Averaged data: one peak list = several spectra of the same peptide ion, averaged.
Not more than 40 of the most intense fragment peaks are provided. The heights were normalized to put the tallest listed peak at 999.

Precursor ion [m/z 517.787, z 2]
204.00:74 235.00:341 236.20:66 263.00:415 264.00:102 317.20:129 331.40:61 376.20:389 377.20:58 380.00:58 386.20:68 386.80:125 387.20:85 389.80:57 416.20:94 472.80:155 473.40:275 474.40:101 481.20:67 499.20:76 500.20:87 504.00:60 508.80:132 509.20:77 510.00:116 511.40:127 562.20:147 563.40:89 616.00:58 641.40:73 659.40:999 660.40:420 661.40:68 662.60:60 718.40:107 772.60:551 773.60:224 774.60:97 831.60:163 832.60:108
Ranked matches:
1. DFIWGVLGK 0.99
Chemical formula: C51H75N11O12; Explained intensity: 75%; Order taken from the database: D1-F2, G8-K9
Interpreted peaks:
m/z 204.00: y2
m/z 235.00: a2
m/z 263.00: b2
m/z 317.20: y3
m/z 376.20: b3
m/z 377.20: b3 13C
m/z 386.80: y7^2
m/z 416.20: y4
m/z 473.40: y5
m/z 474.40: y5 13C
m/z 508.80: parent-H2O^2
m/z 562.20: b4
m/z 641.40: y6-H2O
m/z 659.40: y6
m/z 660.40: y6 13C
m/z 718.40: b6
m/z 772.60: y7
m/z 773.60: y7 13C
m/z 831.60: b7
m/z 832.60: b7 13C

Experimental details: Sample from Danio rerio. Fragmentation: CID. Expect fragment mass errors of up to 0.5 m/z.